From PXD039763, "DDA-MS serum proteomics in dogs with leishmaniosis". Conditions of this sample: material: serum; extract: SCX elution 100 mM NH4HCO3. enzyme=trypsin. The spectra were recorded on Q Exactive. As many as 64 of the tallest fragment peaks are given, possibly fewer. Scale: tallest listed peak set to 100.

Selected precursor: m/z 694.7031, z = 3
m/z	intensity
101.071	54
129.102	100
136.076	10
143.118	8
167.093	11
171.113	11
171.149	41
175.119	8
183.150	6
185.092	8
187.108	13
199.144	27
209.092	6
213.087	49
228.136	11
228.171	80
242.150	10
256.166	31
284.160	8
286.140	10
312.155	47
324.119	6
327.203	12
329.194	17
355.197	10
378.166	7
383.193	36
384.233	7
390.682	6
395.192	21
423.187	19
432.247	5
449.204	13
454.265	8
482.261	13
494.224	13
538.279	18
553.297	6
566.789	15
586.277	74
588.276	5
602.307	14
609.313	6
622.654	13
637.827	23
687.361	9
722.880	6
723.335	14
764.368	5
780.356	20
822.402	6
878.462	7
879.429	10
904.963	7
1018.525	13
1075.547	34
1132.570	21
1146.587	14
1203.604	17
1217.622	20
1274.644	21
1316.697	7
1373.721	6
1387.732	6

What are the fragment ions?
175.119 → y1 +R
329.194 → y3 +PG
586.277 → y5 +PC(cam)
780.356 → y6 +H(cam)
390.682 → y6^2+
879.429 → y7 +V
1075.547 → y9 +PV
538.279 → y9^2+
1132.570 → y10 +G
566.789 → y10^2+
1203.604 → y11 +A
602.307 → y11^2+
1274.644 → y12 +A
637.827 → y12^2+
1373.721 → y13 +V
687.361 → y13^2+
722.880 → y14^2+ +A
199.144 → b2 +VV
327.203 → b3 +Q
171.149 → a2
242.150 → internal AVA
286.140 → internal DVA
312.155 → internal PDV
383.193 → internal PDVA
482.261 → internal PDVAV
553.297 → internal PDVAVA
101.071 → imm Q

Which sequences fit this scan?
VVQPDVAVAAGPVVH(cam)PC(cam)PGR
Probability correct: 0.90

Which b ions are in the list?
b2 and b3.

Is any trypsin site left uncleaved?
Zero missed sites.

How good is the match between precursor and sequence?
Expected m/z 694.7020; deviation +1.7 ppm.